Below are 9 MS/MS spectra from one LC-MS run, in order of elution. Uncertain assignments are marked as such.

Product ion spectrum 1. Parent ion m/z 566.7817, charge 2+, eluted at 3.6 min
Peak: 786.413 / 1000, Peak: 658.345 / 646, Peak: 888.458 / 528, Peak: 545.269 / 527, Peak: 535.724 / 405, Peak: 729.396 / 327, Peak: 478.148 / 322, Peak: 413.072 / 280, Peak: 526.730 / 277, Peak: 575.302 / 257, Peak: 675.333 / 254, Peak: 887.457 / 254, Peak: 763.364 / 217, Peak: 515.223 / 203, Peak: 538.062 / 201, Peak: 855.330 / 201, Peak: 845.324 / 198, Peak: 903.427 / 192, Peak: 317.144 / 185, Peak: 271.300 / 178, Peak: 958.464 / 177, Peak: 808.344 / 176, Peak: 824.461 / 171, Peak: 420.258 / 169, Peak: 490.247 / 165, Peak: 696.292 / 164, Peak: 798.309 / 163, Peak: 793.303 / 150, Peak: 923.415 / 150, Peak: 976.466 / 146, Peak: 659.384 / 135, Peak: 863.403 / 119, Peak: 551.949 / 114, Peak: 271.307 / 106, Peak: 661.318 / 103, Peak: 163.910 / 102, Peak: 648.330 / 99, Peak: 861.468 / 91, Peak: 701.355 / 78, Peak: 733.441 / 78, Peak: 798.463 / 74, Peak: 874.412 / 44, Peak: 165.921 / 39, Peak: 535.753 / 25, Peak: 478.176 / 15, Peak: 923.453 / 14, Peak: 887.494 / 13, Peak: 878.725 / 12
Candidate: TGSTGALGPSER
Posterior probability: 90%
Fragment matches: {"545.269": "y5", "658.345": "y6", "729.396": "y7", "786.413": "y8", "887.457": "y9", "958.464": "b11", "317.144": "int. STGA"}

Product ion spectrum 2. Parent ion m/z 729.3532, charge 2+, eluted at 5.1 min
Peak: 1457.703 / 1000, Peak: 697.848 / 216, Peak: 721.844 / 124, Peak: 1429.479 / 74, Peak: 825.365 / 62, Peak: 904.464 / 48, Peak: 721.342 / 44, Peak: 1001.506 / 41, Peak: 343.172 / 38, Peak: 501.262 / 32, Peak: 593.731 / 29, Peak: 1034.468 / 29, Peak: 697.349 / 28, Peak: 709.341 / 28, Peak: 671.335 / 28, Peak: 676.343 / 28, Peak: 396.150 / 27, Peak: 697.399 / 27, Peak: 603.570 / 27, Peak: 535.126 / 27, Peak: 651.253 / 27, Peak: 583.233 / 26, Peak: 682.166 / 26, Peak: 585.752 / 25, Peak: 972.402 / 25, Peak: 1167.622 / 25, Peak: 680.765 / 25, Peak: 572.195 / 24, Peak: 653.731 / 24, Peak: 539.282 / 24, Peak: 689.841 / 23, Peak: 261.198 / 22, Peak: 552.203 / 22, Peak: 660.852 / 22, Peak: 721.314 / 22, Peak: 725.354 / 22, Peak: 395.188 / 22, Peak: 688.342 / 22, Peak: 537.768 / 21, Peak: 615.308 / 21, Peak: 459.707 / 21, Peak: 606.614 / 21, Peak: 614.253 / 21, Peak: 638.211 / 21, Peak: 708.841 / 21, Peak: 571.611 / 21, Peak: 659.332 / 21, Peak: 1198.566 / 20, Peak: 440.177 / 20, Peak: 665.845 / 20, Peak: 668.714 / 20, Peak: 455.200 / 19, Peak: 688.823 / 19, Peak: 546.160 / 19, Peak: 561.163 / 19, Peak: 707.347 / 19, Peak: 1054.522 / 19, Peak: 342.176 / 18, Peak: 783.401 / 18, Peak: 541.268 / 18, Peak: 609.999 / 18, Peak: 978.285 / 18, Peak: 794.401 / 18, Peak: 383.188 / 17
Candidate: NNLDPDRM[Oxidation]PEIK
Posterior probability: 90%
Fragment matches: {"904.464": "y7", "1001.506": "y8", "501.262": "y8(2+)", "615.308": "y10(2+)", "342.176": "b3", "972.402": "b8", "440.177": "b4-17", "1457.703": "prec"}

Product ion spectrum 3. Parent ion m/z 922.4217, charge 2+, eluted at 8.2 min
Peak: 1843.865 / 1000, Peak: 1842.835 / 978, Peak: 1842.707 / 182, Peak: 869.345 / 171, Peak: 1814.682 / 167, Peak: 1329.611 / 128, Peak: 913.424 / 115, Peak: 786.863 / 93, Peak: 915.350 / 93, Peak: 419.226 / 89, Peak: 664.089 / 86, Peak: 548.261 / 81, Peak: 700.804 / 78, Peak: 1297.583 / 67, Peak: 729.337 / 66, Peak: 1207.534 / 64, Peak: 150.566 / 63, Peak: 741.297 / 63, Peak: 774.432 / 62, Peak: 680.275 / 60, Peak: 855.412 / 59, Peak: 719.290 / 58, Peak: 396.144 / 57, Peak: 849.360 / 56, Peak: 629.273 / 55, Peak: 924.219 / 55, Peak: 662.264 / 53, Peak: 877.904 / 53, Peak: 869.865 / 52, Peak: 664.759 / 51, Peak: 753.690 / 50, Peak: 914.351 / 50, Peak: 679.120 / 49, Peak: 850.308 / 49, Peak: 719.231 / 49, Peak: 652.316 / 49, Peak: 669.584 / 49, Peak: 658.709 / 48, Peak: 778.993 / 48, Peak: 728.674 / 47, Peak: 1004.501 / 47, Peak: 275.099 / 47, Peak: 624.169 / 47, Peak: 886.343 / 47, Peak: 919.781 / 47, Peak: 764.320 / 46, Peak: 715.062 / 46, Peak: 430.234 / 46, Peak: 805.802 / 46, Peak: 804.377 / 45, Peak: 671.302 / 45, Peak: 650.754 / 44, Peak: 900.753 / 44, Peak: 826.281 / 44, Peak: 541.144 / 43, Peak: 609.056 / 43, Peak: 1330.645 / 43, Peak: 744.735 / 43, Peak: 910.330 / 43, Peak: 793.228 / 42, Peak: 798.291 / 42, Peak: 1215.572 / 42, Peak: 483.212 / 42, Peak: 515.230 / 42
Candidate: SGELQGGPDDNLIEGGGTK
Posterior probability: 80%
Close rivals: another sequence or form - 20%
Fragment matches: {"419.226": "y5", "548.261": "y6", "774.432": "y8", "1215.572": "y12", "1329.611": "y14", "729.337": "y15(2+)", "629.273": "b7", "913.424": "prec-18(2+)"}

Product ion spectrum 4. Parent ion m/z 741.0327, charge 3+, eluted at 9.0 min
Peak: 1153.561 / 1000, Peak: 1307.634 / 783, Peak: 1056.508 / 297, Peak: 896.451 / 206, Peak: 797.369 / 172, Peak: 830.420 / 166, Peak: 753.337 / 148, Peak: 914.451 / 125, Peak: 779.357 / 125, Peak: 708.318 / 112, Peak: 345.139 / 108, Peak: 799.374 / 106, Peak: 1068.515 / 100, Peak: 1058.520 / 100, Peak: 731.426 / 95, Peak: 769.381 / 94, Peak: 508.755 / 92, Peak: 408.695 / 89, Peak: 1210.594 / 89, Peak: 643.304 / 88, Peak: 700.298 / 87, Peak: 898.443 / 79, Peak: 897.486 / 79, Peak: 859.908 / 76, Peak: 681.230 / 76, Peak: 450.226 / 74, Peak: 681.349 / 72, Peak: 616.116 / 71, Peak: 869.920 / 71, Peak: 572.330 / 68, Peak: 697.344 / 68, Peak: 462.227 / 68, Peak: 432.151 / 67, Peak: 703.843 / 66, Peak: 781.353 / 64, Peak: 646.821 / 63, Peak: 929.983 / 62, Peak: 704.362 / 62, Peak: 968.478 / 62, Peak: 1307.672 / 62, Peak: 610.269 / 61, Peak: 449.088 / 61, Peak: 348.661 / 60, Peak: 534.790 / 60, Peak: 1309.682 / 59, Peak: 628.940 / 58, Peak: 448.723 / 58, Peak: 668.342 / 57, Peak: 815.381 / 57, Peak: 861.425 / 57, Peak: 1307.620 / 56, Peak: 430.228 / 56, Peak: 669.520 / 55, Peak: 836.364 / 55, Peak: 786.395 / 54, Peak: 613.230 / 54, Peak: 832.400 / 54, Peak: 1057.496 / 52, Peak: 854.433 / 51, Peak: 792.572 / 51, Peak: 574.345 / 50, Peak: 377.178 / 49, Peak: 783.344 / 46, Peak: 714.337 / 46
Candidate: EGSALGQATVPGPPEEEQPVTK
Posterior probability: 90%
Fragment matches: {"572.330": "y5", "830.420": "y7", "1056.508": "y9", "1153.561": "y10", "1210.594": "y11", "1307.634": "y12", "703.843": "y13(2+)", "345.139": "b4", "643.304": "b7", "714.337": "b8", "815.381": "b9", "914.451": "b10", "1068.515": "b12", "929.983": "y18-18(2+)", "797.369": "b9-18", "896.451": "b10-18"}

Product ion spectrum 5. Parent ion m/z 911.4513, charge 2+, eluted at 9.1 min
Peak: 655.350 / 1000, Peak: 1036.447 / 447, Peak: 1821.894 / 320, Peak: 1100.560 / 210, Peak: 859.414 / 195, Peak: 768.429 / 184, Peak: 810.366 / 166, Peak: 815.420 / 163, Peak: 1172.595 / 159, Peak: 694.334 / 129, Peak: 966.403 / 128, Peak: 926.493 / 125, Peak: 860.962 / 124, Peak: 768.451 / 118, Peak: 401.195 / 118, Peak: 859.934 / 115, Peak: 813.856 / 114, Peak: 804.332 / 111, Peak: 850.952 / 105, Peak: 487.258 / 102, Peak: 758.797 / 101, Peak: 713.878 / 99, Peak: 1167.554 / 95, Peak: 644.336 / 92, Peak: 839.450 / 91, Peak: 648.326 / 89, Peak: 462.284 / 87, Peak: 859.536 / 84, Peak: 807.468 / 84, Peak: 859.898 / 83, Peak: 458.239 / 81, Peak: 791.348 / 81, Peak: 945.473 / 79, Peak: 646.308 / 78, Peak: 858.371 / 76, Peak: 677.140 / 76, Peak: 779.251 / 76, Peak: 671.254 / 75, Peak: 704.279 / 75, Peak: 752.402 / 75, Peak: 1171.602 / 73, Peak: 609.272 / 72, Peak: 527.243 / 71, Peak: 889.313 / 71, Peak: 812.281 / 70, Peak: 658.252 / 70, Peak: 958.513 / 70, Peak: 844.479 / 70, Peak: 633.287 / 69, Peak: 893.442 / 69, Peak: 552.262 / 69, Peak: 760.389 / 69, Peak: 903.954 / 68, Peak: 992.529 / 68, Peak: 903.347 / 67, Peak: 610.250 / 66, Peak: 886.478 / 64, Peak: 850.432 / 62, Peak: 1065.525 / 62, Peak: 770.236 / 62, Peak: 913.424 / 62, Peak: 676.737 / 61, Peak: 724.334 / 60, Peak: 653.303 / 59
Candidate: ASSYLEASSSALPAPQSR
Posterior probability: 90%
Fragment matches: {"487.258": "y4", "655.350": "y6", "768.429": "y7", "839.450": "y8", "926.493": "y9", "1100.560": "y11", "1171.602": "y12", "1167.554": "b12", "633.287": "b6-18", "791.348": "b8-18", "1036.447": "b11-18"}

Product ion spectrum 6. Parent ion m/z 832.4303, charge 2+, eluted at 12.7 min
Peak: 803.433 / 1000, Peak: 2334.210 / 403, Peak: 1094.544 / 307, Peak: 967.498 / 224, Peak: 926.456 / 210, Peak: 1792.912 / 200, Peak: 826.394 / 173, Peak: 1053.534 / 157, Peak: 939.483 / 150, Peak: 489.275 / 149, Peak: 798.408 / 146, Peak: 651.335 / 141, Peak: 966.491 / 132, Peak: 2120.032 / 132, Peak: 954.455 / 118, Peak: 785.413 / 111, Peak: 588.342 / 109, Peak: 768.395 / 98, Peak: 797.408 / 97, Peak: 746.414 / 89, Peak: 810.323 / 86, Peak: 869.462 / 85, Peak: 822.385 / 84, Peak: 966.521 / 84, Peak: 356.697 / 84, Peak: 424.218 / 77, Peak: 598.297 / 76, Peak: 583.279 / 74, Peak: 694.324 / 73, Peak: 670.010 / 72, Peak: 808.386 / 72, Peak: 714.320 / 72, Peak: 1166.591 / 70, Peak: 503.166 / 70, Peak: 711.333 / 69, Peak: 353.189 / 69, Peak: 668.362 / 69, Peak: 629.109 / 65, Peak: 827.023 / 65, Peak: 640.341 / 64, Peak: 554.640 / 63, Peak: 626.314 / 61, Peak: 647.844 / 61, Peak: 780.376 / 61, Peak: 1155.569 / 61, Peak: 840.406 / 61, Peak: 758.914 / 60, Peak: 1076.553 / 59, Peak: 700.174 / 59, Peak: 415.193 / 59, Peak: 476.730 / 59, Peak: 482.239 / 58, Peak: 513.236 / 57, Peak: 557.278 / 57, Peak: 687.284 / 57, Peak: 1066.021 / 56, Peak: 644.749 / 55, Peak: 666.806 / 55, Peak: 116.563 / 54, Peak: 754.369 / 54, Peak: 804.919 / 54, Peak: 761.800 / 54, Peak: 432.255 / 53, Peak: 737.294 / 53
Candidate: FGRHAAGAVWHEVAR
Posterior probability: 70%
Close rivals: another sequence or form - 30%
Fragment matches: {"797.408": "y6", "967.498": "y8", "1166.591": "y11", "640.341": "b6", "768.395": "b8", "1053.534": "b10", "780.376": "y6-17"}

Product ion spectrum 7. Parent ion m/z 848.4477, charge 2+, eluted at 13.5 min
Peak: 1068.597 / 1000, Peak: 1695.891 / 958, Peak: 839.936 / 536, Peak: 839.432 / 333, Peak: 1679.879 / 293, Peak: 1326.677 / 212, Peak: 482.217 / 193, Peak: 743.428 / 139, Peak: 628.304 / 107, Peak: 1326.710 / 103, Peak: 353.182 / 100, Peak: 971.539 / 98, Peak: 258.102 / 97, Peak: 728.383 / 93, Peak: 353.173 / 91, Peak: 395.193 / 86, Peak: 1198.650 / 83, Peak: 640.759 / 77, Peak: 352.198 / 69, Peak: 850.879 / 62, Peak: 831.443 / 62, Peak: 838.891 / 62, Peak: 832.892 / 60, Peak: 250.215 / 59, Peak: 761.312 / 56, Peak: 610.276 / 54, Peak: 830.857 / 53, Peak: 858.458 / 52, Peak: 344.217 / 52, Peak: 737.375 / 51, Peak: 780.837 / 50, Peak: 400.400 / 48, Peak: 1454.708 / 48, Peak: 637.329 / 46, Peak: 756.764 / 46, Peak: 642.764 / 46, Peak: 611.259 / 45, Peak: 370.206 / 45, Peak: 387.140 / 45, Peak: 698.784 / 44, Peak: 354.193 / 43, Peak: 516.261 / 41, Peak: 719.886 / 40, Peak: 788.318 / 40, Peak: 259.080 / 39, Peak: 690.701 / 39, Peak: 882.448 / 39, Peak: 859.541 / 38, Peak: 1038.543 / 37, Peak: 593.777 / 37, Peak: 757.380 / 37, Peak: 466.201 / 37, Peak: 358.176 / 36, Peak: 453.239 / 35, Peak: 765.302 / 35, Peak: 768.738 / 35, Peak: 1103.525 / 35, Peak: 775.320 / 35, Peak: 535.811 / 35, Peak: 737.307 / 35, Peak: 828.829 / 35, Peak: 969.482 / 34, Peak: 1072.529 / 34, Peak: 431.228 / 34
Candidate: QIQEEPLDSLLSPAR
Posterior probability: 90%
Fragment matches: {"743.428": "y7", "858.458": "y8", "971.539": "y9", "1068.597": "y10", "1326.677": "y12", "370.206": "b3", "352.198": "b3-18", "353.182": "b3-17", "482.217": "b4-17", "610.276": "b5-18", "611.259": "b5-17", "839.432": "prec-18(2+)", "839.936": "prec-17(2+)"}

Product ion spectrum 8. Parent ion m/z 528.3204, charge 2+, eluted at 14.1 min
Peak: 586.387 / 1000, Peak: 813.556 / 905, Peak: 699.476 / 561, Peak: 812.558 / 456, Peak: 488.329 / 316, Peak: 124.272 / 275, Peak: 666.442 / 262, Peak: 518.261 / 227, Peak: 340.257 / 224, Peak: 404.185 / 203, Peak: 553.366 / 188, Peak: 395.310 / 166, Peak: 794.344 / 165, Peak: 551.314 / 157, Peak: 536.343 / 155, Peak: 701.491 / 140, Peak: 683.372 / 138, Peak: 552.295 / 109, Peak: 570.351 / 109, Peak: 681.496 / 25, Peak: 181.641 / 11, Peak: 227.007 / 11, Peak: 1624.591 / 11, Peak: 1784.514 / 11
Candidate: DQLIVNLLK
Posterior probability: 55%
Close rivals: another sequence or form - 45%
Fragment matches: {"586.387": "y5", "699.476": "y6", "812.558": "y7", "683.372": "b6", "551.314": "b5-18", "552.295": "b5-17"}

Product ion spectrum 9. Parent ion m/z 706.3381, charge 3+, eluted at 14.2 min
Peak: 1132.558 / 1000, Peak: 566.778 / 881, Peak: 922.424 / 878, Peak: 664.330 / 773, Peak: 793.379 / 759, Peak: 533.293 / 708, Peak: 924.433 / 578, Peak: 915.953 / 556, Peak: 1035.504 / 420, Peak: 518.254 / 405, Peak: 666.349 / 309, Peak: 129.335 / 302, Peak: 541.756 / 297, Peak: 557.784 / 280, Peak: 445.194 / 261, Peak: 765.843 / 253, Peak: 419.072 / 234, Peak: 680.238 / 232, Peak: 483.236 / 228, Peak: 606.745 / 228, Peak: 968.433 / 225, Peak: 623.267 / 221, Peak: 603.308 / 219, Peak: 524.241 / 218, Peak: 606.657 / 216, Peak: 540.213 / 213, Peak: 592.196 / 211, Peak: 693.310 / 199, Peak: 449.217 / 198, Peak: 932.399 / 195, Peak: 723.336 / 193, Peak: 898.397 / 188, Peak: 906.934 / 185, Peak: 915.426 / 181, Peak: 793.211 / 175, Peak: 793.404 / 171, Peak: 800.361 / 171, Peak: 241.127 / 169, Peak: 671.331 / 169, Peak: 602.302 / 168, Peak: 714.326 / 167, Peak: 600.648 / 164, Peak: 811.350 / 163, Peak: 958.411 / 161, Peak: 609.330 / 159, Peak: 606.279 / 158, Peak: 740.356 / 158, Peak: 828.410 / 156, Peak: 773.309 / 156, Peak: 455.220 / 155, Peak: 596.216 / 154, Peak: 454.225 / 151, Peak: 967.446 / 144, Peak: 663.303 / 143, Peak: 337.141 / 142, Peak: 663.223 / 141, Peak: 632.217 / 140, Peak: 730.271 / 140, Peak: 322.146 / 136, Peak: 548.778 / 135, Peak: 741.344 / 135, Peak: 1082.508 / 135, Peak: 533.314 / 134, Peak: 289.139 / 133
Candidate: ANTPAADVSSAPLEEMASSLR
Posterior probability: 90%
Fragment matches: {"533.314": "y5", "664.330": "y6", "793.379": "y7", "922.424": "y8", "1035.504": "y9", "518.254": "y9(2+)", "1132.558": "y10", "566.778": "y10(2+)", "602.302": "y11(2+)", "915.953": "y18(2+)", "455.220": "b5", "740.356": "b8", "1082.508": "b12", "557.784": "y10-18(2+)", "906.934": "y18-18(2+)", "623.267": "b7-18", "723.336": "b8-17", "967.446": "b11-18", "968.433": "b11-17", "454.225": "int. PAADV"}

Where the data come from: In terms of species, the sample is from Mus musculus. The study maps the interaction partners of the meiotic protein TESMIN in mouse testicular germ cells. Transgenic mice expressing TESMIN fused to BioID2 or TurboID, on Tesmin knockout or heterozygous backgrounds, were compared with wild type. Anti-FLAG immunoprecipitation and streptavidin pull-down of biotinylated proteins were followed by mass spectrometry; biotin was supplied in culture medium or by injection. Peptides were generated by digestion with trypsin. What were the spectra measured on? timsTOF Pro.